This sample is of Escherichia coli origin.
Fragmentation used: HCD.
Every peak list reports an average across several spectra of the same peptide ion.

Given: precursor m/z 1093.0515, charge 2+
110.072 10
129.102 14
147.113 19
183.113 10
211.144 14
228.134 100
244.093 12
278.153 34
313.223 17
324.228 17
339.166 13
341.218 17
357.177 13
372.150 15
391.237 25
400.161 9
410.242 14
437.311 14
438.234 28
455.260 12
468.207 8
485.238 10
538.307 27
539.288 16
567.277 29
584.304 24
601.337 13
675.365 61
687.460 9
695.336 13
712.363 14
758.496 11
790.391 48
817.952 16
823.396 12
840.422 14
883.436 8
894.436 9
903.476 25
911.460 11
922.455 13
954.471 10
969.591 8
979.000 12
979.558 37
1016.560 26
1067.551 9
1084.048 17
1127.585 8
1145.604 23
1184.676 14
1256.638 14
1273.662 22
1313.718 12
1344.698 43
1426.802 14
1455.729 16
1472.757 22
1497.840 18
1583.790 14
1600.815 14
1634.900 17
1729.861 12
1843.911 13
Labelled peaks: 110.072 -> immonium H, 129.102 -> y1-H2O, 147.113 -> y1, 228.134 -> b3, 278.153 -> y2, 313.223 -> a4, 341.218 -> b4, 391.237 -> y3, 400.161 -> int(DHF), 438.234 -> b5-H2O, 538.307 -> y4, 567.277 -> b6-H2O, 675.365 -> y5, 695.336 -> b7-H2O, 790.391 -> y6, 823.396 -> b8-H2O, 894.436 -> b9-H2O, 903.476 -> y7, 954.471 -> b17++, 1016.560 -> y8, 1084.048 -> precursor-H2O++, 1127.585 -> y9-H2O, 1145.604 -> y9, 1256.638 -> y10-NH3, 1273.662 -> y10, 1344.698 -> y11, 1455.729 -> y12-NH3, 1472.757 -> y12, 1583.790 -> y13-NH3, 1600.815 -> y13, 1729.861 -> y14
Peptide call: AGVLN[Deamidated]EQQAQELIDHFIMK
Probability: 99%
Elemental formula: C96H153N25O31S; Explained intensity: 62%; Cleavages seen: 16 of 18; Organism: Escherichia coli